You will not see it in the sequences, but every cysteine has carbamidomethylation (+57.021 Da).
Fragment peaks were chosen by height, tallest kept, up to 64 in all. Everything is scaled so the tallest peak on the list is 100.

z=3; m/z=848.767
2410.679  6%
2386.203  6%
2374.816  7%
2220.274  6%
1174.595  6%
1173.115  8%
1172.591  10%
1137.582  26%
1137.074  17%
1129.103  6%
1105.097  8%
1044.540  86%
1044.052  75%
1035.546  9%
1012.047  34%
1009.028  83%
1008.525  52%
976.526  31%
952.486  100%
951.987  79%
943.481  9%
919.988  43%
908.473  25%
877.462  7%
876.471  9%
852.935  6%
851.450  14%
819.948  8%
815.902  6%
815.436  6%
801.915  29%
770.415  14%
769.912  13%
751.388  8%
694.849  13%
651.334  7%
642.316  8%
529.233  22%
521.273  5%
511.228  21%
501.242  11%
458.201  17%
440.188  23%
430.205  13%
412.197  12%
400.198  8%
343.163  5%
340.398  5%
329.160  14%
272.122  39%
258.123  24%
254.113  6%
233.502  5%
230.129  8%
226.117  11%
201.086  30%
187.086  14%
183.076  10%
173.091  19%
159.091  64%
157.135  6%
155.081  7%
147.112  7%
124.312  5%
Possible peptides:
  EAAWAISNVTISGRPNQVEQM[+15.9949]VK	firm
Calculated mass: 2543.2802 Da
Cleavages seen: 13 of 22
Measured neutral mass: 2543.279 Da
Residues the ladder does not order: E1-A2, G13-E19, Q20-V22
Annotated peaks:
147.112,y1
521.273,y4
651.334,y11++
694.849,y12++
751.388,y13++
801.915,y14++
851.450,y15++
908.473,y16++
951.987,y17++
1008.525,y18++
1044.052,y19++
1137.074,y20++
1172.591,y21++
201.086,b2
272.122,b3
458.201,b4
529.233,b5
642.316,b6
769.912,y14-CH4SO++
876.471,y16-CH4SO++
919.988,y17-CH4SO++
943.481,y17-NH3++
976.526,y18-CH4SO++
1012.047,y19-CH4SO++
1035.546,y19-NH3++
183.076,b2-H2O
254.113,b3-H2O
440.188,b4-H2O
511.228,b5-H2O
173.091,a2
430.205,a4
501.242,a5
230.129,internal-AW-CO
258.123,internal-AW
329.160,internal-AAW
400.198,internal-AAWA
159.091,imm(W)
770.415,y14-CH4SO++ iso1
952.486,y17++ iso1
1009.028,y18++ iso1
1137.582,y20++ iso1

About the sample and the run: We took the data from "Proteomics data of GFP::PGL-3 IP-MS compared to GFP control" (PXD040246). Material from Caenorhabditis elegans was analysed. The sample: material: embryos; treatment: heat stress (26 °C); extract: GFP-Trap immunoprecipitation. Digestion of the proteins employed trypsin. Spectra from Orbitrap Exploris 480, fragmentation method HCD.